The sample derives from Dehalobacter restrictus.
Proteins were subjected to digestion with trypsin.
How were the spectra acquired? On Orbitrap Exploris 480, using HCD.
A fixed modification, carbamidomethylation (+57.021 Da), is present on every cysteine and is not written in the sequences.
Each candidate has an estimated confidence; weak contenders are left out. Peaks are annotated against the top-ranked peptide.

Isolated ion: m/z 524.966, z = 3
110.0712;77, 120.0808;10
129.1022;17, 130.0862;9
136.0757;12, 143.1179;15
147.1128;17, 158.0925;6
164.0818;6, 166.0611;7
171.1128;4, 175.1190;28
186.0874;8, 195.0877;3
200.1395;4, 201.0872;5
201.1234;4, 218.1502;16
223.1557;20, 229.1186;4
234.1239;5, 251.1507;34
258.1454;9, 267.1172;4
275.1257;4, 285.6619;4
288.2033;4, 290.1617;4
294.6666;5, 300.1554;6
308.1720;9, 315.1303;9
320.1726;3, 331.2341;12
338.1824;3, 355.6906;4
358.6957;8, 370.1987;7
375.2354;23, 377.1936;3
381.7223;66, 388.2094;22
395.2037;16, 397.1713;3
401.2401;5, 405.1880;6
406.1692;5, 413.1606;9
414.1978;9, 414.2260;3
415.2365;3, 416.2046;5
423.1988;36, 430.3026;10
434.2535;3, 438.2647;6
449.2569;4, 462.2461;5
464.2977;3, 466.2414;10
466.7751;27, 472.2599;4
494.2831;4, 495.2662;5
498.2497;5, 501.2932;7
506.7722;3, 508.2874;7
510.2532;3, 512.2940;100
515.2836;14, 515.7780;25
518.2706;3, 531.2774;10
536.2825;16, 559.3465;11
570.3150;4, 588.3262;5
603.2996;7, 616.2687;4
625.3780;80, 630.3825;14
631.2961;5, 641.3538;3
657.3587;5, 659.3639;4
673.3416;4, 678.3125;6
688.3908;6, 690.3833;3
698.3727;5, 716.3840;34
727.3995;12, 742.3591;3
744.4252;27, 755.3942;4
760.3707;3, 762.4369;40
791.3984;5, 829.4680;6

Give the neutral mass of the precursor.
1571.876 Da, found by subtracting 1.00728 from the m/z and multiplying the difference by 3.

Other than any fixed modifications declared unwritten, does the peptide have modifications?
No, none.

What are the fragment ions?
mz,ion
110.0712,Imm-H
251.1507,b2
716.3840,b7
744.4252,y7
388.2094,b3
223.1557,a2
129.1022,y1-H2O
147.1128,y1
218.1502,y2
630.3825,y6
727.3995,y7-NH3
331.2341,y3
559.3465,y5
430.3026,y4
414.1978,int(NAEV)
315.1303,int(NAE)
130.0862,y1-NH3
358.6957,b7++
501.2932,b4
370.1987,b3-H2O
688.3908,a7
300.1554,int(AEV)
829.4680,b8
294.6666,b5++
698.3727,b7-H2O
588.3262,b5
659.3639,b6
472.2599,b9++
201.1234,y2-NH3
285.6619,b5-H2O++
570.3150,b5-H2O
449.2569,y9-NH3++
200.1395,y2-H2O
338.1824,int(HIS)
415.2365,b8++
320.1726,int(HIS-H2O)
641.3538,b6-H2O

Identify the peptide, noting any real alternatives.
LHHISAGINAEVIAK
Conf.: 99%

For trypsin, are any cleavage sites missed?
No, none.